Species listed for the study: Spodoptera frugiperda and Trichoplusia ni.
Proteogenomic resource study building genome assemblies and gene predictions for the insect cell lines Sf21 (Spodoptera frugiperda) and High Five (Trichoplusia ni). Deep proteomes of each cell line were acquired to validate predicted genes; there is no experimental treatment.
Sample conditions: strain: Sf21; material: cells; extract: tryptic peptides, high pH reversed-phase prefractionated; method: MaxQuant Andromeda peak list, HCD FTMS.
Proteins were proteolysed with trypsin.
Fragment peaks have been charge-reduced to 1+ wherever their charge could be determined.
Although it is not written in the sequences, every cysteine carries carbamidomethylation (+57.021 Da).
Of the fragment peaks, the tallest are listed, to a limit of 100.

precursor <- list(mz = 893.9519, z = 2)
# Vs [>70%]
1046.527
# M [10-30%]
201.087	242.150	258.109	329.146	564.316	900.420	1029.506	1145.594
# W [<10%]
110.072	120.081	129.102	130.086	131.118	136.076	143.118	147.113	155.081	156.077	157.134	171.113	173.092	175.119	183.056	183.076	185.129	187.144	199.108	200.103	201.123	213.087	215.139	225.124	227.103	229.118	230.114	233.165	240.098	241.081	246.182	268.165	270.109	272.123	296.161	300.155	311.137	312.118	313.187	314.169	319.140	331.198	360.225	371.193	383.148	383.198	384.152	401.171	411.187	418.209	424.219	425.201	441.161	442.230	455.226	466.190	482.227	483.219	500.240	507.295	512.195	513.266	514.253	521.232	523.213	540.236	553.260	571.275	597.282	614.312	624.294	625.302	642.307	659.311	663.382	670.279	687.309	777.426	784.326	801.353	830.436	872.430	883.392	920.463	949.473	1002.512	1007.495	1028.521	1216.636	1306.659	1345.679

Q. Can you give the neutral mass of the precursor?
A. 1785.889 Da, calculated as (m/z − 1.00728) × 2.

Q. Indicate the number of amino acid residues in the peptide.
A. 17 residues in total.

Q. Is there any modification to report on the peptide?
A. Nope.

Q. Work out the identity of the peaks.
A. 147.113 (y1 +K); 246.182 (y2 +V); 360.225 (y3 +N); 507.295 (y4 +F); 564.316 (y5 +G); 663.382 (y6 +V); 777.426 (y7 +N); 949.473 (y9 +GD); 1046.527 (y10 +P); 1145.594 (y11 +V); 1216.636 (y12 +A); 1345.679 (y13 +E); 201.087 (b2 +EA); 314.169 (b3 +L); 442.230 (b4 +Q); 571.275 (b5 +E); 642.307 (b6 +A); 129.102 (y1-H2O); 130.086 (y1-NH3); 1028.521 (y10-H2O); 1029.506 (y10-NH3); 183.076 (b2-H2O); 296.161 (b3-H2O); 424.219 (b4-H2O); 425.201 (b4-NH3); 553.260 (b5-H2O); 624.294 (b6-H2O); 173.092 (a2); 614.312 (a6); 143.118 (internal-AV-CO); 155.081 (internal-PG); 157.134 (internal-AL-CO); 171.113 (internal-AV); 185.129 (internal-AL); 230.114 (internal-QE-CO); 240.098 (internal-QE-H2O); 242.150 (internal-LQ); 258.109 (internal-QE); 268.165 (internal-AVP); 270.109 (internal-PGD); 300.155 (internal-EAV); 311.137 (internal-QEA-H2O); 313.187 (internal-ALQ); 319.140 (internal-GFN); 329.146 (internal-QEA); 371.193 (internal-LQE); 384.152 (internal-PGDN); 418.209 (internal-NVGF); 483.219 (internal-PGDNV); 120.081 (imm F)

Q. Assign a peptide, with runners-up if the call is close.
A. EALQEAVPGDNVGFNVK [confident, 99%]

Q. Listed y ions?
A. y1, y2, y3, y4, y5, y6, y7, y9, y10, y11, y12 and y13.

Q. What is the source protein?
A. Elongation factor 1-alpha (Q26487, Spodoptera frugiperda), residues 283 to 299 (not unique: other genes encoding it, 4).